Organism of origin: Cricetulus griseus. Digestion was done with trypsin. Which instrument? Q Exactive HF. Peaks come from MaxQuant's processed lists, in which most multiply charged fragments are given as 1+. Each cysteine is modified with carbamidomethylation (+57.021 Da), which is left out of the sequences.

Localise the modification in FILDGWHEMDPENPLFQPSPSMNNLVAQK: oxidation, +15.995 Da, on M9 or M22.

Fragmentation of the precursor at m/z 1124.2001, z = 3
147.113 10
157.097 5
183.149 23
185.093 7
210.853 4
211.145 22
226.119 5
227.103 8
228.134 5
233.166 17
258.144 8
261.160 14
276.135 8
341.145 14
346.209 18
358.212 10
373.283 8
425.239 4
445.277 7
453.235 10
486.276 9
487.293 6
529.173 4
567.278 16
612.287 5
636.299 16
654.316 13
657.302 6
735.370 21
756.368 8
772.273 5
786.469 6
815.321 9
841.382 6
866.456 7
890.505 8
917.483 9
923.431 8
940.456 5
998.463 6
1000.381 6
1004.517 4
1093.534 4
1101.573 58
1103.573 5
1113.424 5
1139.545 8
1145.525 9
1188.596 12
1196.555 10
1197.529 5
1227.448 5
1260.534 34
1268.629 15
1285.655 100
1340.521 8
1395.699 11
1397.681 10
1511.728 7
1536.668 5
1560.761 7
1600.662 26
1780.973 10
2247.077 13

The position is M9, as in FILDGWHEM(ox)DPENPLFQPSPSMNNLVAQK. Judged by y10 at 1101.573, b10 at 1260.534 and y12 at 1285.655, the fit is to M9 and not to M22.

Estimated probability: 99%
Assignments: 147.113 y1 | 346.209 y3 | 445.277 y4 | 917.483 y8 | 1004.517 y9 | 1101.573 y10 | 1188.596 y11 | 1285.655 y12 | 1560.761 y14 | 261.160 b2 | 998.463 b8 | 1145.525 b9 | 1260.534 b10 | 1600.662 b13 | 258.144 y2-17 | 1268.629 y12-17 | 1395.699 y13-18 | 1536.668 b13-64 | 233.166 a2 | 157.097 int PS-28 | 183.149 int PL-28 | 185.093 int PS | 211.145 int PL | 226.119 int QP | 227.103 int PE | 228.134 int NL | 276.135 int FQ | 341.145 int PEN | 358.212 int PLF | 529.173 int HEM(ox)D | 657.302 int PSMNNL